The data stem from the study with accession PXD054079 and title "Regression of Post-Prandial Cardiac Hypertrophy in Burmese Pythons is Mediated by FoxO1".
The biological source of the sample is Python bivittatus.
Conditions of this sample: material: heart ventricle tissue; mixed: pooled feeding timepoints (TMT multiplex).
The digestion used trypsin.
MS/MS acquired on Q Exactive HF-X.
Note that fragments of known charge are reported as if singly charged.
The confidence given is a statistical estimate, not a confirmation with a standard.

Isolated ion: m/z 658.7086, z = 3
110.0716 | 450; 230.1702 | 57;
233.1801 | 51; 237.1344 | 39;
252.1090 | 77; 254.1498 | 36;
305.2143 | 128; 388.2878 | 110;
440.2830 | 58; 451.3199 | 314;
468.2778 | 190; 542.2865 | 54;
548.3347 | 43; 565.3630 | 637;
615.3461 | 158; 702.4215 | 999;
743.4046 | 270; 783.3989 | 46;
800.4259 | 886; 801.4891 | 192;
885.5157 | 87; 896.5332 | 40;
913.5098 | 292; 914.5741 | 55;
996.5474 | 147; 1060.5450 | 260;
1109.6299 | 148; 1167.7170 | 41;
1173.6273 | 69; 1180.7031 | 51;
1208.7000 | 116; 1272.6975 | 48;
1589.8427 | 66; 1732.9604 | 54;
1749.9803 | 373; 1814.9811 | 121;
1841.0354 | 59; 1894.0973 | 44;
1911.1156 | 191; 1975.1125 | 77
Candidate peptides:
1) (tmtpro)-YFQGLM(ox)LVHNK(tmtpro)	99%
Modifications: a TMTpro tag on the N-terminus, oxidation on M6 and a TMTpro tag on K11 | Molecular formula: C79[13C]14H146N18[15N]4O22S | Calculated monoisotopic mass: 1973.1054 Da | Bond coverage: 10 of 10 | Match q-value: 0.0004 | Protein's organism: Python bivittatus | Order not shown by the fragments: none
What each peak is:
y3: 702.4215
b4: 800.4259
y2: 565.3630
imm. H: 110.0716
y1: 451.3199
b5: 913.5098
b3: 743.4046
b6: 1060.5450
y4: 801.4891
b1: 468.2778
b2: 615.3461
b7-CH4SO: 1109.6299
b6-CH4SO: 996.5474
whole tag: 305.2143
b8-CH4SO: 1208.7000
a5: 885.5157
HN internal: 252.1090
b7: 1173.6273
a1: 440.2830
y5: 914.5741
b8: 1272.6975
b4-NH3: 783.3989
y2-NH3: 548.3347
y8-CH4SO: 1167.7170
VH internal: 237.1344